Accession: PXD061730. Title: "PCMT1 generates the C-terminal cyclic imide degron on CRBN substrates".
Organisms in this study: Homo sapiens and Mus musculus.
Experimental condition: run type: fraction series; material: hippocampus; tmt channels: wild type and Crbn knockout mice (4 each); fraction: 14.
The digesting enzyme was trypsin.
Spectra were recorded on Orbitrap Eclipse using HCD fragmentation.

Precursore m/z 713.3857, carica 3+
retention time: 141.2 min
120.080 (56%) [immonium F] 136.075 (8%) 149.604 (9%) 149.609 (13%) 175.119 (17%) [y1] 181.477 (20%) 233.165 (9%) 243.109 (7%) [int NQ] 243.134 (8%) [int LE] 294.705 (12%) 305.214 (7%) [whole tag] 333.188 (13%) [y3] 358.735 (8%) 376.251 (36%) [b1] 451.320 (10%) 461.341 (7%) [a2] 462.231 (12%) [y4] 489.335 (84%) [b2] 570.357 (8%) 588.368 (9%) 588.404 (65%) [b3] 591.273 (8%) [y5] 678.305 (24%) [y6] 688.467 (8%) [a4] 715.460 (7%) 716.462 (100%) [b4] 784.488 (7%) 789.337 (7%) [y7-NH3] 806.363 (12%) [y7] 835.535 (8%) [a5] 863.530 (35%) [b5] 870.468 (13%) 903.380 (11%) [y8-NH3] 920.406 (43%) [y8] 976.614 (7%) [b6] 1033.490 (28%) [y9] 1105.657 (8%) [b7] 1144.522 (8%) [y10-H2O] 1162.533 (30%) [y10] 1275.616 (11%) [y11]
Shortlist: {"(+304.21)-AIVQFLEINQSEEASR": "firm, 99%"}
Elemental formula: C87[13C]7H153N23[15N]2O31; Theoretical neutral mass: 2137.1340 Da; Error: +0.6 ppm; Explained intensity: 83%; Cleavages seen: 14 of 15; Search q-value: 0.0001; Precursor neutral mass: 2137.135 Da; Order taken from the database: A14-S15